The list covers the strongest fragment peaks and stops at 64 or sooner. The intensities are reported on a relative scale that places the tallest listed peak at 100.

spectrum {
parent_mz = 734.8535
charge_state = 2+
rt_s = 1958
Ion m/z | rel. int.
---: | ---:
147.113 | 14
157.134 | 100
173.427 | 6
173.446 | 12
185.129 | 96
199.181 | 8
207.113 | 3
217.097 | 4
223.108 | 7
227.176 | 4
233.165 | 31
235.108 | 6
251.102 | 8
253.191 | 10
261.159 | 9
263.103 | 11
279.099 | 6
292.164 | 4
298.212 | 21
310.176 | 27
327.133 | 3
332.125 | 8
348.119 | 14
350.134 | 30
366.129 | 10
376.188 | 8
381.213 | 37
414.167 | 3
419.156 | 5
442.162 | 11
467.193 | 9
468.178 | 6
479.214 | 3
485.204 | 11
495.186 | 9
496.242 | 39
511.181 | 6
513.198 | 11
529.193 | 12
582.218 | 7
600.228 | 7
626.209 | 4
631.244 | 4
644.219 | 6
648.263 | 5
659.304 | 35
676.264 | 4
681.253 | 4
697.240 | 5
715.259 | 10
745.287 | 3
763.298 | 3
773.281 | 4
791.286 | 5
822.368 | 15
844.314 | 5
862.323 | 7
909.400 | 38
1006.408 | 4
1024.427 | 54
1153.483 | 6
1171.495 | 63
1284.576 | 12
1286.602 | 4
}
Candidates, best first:
* ALIFDSYYDAYK [firm]
Molecular formula: C71H97N13O21
Precursor mass error: +0.2 ppm
Intensity explained: 83%
Cleavages seen: 10 of 11
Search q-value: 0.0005
From protein: Elongation factor 4 (lepA, Q182F4)
Neutral mass: 1467.692 Da
Peak identities: y(1) (147.11); y(2) (310.18); y(3) (381.21); y(4) (496.24); y(5) (659.30); y(6) (822.37); y(7) (909.40); y(8) (1024.43); y(9) (1171.50); y(10) (1284.58); b(2) (185.13); b(3) (298.21); y(2)-H2O (292.16); y(4)-NH3 (479.21); y(8)-H2O (1006.41); y(9)-H2O (1153.48); a(2) (157.13); internal-LI-CO (199.18); internal-AY-CO (207.11); internal-SY-CO (223.11); internal-LI (227.18); internal-IF-CO (233.17); internal-AY (235.11); internal-SY (251.10); internal-IF (261.16); internal-FD (263.10); internal-YD (279.10); internal-YY (327.13); internal-FDS-H2O (332.13); internal-DSY-H2O (348.12); internal-FDS (350.13); internal-DSY (366.13); internal-IFD (376.19); internal-SYY (414.17); internal-YYD (442.16); internal-FDSY (513.20); internal-DSYY (529.19)

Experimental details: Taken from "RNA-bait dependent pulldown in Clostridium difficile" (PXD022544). In terms of species, the sample is from Clostridioides difficile 630. The digesting enzyme was trypsin. Which instrument and fragmentation? Orbitrap Fusion and HCD.